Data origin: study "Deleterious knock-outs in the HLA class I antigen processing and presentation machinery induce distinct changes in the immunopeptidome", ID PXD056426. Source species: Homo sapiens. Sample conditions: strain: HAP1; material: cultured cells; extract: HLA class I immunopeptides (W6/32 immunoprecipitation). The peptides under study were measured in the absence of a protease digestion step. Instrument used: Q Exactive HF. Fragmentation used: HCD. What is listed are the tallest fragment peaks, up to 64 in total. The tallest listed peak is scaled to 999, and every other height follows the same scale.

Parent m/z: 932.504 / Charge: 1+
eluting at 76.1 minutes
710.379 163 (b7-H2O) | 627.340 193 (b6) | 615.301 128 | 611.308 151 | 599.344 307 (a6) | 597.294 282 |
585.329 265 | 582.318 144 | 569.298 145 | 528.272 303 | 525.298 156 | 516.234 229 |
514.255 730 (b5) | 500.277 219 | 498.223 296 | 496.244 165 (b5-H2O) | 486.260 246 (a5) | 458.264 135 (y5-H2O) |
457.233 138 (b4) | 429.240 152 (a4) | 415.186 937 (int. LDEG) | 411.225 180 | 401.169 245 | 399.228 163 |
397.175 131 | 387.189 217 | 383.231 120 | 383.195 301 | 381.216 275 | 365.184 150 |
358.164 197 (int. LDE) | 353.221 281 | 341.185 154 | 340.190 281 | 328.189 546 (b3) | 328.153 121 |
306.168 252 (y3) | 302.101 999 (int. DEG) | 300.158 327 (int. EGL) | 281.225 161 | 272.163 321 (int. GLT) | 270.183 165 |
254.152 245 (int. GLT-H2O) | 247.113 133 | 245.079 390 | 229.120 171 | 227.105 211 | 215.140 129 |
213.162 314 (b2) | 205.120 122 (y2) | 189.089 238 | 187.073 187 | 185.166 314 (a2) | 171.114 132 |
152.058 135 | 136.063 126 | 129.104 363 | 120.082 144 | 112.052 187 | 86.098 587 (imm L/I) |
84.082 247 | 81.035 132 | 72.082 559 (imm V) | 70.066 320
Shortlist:
#1 VLDEGLTSV (confident, 99%)
Theoretical neutral mass: 931.4862 Da; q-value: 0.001; From protein: Protein ELYS (AHCTF1, Q8WYP5); Organism: Homo sapiens